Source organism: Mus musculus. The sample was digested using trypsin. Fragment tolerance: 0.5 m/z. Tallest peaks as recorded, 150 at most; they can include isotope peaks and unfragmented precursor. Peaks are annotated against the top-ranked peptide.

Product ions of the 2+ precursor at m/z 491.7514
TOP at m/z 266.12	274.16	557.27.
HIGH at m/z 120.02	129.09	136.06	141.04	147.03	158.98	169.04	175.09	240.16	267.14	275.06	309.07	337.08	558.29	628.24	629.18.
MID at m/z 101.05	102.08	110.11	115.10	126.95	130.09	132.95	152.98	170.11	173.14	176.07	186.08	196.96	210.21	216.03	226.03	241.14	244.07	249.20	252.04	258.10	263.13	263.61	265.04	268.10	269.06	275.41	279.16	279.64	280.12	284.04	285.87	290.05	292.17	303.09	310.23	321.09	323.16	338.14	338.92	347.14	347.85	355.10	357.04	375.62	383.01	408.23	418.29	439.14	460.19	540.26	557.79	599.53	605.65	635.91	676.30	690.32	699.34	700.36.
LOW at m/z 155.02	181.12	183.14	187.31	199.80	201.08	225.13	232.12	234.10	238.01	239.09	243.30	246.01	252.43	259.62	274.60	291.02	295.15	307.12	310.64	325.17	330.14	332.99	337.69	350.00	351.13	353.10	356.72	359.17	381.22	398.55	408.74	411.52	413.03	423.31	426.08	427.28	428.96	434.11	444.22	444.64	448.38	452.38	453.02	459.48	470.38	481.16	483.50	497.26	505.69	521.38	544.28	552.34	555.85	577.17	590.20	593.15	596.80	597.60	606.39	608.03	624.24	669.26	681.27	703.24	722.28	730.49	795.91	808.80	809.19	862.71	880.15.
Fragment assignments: 557.27 is y5; 274.16 is y2; 266.12 is b3-H2O; 628.24 is y6; 169.04 is b2-H2O; 337.08 is b4-H2O; 175.09 is y1; 158.98 is a2; 699.34 is y7; 284.04 is b3; 460.19 is y4; 102.08 is a1; 355.10 is b4
Peptide call: EGPAAPADVR
Match probability: 0.99
Alternatives: none in contention
Theoretical neutral mass: 981.4880 Da; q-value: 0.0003; From protein: Granulocyte-macrophage colony-stimulating factor receptor subunit alpha (Csf2ra, Q00941); Location: 149-158; Organism: Mus musculus; Order taken from the database: E1-P3, A7-D8